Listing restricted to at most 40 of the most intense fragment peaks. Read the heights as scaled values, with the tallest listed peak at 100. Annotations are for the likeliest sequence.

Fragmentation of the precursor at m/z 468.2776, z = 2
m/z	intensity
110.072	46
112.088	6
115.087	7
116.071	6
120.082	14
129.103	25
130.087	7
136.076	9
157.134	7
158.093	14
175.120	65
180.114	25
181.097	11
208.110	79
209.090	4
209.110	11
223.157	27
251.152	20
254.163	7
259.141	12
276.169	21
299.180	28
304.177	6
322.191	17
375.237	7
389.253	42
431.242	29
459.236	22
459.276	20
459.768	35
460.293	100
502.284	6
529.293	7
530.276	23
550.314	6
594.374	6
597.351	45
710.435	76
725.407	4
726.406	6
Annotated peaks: y1 +R = 175.120; y2 +T = 276.169; y3 +L = 389.253; y4 +A = 460.293; y5 +H = 597.351; y5++ = 299.180; y6 +L = 710.435; y1-NH3 = 158.093; y2-NH3 = 259.141; b2-H2O = 208.110; b2-NH3 = 209.090; b4-NH3 = 459.236; b5-H2O = 529.293; b5-NH3 = 530.276; prec-H2O++ = 459.276; prec-NH3++ = 459.768; LH-CO internal = 223.157; LH internal = 251.152; LHA internal = 322.191; imm(H) = 110.072; imm(R-NH3) = 112.088
Candidate: QPLHALTR [99%]
Theoretical neutral mass: 934.5348 Da | Error: +6.2 ppm | Matched intensity: 78% | Bonds covered: 6 of 7 | Protein match: Insulin-like growth factor-binding protein 1 (IGFBP1, P08833) | Neutral mass: 934.541 Da | Order not fixed by the main ion series: Q1-P2

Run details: The sample was prepared from Homo sapiens. How were the ions fragmented? By HCD.